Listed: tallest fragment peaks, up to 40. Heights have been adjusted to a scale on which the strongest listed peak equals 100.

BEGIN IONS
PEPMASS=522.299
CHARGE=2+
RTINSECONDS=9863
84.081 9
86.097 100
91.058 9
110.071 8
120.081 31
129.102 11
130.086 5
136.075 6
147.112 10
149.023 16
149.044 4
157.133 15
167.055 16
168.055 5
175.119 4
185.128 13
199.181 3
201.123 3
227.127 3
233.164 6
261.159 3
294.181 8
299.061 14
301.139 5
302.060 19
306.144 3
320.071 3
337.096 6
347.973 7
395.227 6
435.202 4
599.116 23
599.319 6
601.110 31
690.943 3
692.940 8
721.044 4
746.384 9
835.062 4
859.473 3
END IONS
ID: IAIFGFTFK
Est. probability: 99%
Formula: C54H78N10O11 | Calculated monoisotopic mass: 1042.5852 Da | Cleavages seen: 6 of 8 | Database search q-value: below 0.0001 | Protein: UDP-glucose 6-dehydrogenase (G4VFD1) | Precursor neutral mass: 1042.583 Da | Residues the ladder does not order: I1-A2, G5-F6
Fragment matches: {"Imm-L/I": 86.097, "Imm-F": 120.081, "a2": 157.133, "b2": 185.128, "y1-H2O": 129.102, "y1": 147.112, "y6": 746.384, "Imm-K-NH3": 84.081, "y2": 294.181, "y5": 599.319, "y3": 395.227, "IF-CO internal": 233.164, "y1-NH3": 130.086, "GFT internal": 306.144, "y7": 859.473, "IF internal": 261.159}

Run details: Sample species: Schistosoma mansoni. Sample details: material: male head; time: adult, 45 days after mouse infection; sex: male. Cleavage enzyme: trypsin.